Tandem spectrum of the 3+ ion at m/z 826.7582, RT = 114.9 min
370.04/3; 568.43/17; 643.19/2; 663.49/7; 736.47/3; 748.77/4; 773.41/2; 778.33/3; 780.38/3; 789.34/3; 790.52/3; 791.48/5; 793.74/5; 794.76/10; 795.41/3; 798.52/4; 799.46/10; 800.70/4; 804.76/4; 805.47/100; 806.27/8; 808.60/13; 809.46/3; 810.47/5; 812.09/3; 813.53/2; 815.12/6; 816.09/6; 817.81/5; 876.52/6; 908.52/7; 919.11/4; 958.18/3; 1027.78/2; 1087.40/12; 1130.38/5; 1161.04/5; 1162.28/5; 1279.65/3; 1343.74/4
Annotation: 568.43 y6^2+ | 778.33 y5 | 813.53 y10^2+ | 908.52 b12^2+ | 958.18 b13^2+ | 1343.74 b10
Interpretation: (tmt)-M(ox)GC(cam)GMAEFVDK(tmt)DVTSK(tmt)
Assignment confidence: tentative, 55%
Close rivals: (tmt)-MGC(cam)GM(ox)AEFVDK(tmt)DVTSK(tmt), speculative, 35%
The doubt is over which residue is modified.
Precursor neutral mass: 2477.253 Da

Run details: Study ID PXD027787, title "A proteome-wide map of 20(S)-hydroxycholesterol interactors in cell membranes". The sample was prepared from Mus musculus. A biotinylated, photoreactive chemoproteomics probe mimicking the osteogenic oxysterol 20(S)-hydroxycholesterol was used to map its protein interactors in membranes of living mouse fibroblasts. Probe pulldowns with competition by 20(S)-hydroxycholesterol and related sterols were quantified by TMT multiplexing or label-free analysis. Experimental condition: strain: NIH3T3; material: cell lysate; extract: biotinylated 20(S)-hydroxycholesterol probe pulldown; method: TMT10plex labelling, real-time search. Digested with trypsin. Fragmentation was done with CID. Fragments were measured at unit resolution, so match them within 0.5 m/z.